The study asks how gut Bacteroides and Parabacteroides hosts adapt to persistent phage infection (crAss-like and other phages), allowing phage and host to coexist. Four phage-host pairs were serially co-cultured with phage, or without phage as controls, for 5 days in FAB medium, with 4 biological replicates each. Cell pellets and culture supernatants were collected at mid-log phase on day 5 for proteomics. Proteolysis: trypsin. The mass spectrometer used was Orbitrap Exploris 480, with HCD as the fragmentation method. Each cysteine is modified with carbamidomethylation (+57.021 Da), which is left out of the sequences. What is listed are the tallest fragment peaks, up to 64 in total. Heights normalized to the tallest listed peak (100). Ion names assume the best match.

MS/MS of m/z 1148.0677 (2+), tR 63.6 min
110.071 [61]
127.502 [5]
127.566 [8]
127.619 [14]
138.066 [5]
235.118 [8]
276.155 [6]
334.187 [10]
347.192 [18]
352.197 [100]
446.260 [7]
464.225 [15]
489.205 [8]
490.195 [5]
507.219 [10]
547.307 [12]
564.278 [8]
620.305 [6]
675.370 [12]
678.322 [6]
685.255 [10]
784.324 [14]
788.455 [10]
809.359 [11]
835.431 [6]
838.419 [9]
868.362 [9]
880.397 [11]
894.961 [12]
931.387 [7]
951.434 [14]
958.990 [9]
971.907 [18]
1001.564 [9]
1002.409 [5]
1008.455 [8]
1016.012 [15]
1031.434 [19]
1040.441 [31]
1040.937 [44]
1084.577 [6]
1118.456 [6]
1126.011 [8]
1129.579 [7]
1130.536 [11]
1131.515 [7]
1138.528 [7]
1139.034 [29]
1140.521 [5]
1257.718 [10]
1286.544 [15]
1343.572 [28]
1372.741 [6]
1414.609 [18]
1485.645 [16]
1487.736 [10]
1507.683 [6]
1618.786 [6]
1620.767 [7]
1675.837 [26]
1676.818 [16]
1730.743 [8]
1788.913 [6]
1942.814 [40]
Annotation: 276.155 = y(2); 347.192 = y(3); 446.260 = y(4); 489.205 = b(5)-18; 490.195 = b(5)-17; 507.219 = b(5); 547.307 = y(5); 620.305 = b(6); 675.370 = y(6); 788.455 = y(7); 838.419 = y(15)^2+; 894.961 = y(16)^2+; 958.990 = y(18)^2+; 1001.564 = y(9); 1016.012 = y(19)^2+; 1257.718 = y(11); 1372.741 = y(12); 1507.683 = b(14); 1620.767 = b(15); 1675.837 = y(15); 1788.913 = y(16)
Assignment: TYNGAIGMDDQKNVIQTVAEK (confidence 0.99)
Chemical formula: C97H159N27O35S; Theoretical neutral mass: 2294.1213 Da; Precursor error: -0.2 ppm; Bonds covered: 13 of 20; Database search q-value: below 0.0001; Measured neutral mass: 2294.121 Da; Order not fixed by the main ion series: T1-Y2, G4-A5, G7-D9, Q11-K12, N13-V14, E20-K21
Apparently also in the isolation window: TLHPDNMAAGPASYGMTDTMGR [z=2] - 352.197 = b(3); 464.225 = y(4); 564.278 = b(5); 678.322 = b(6); 809.359 = b(7); 868.362 = y(8); 880.397 = b(8); 951.434 = b(9); 1008.455 = b(10); 1031.434 = y(9); 1118.456 = y(10); 1286.544 = y(12); 1343.572 = y(13); 1414.609 = y(14); 1485.645 = y(15); 1942.814 = y(19)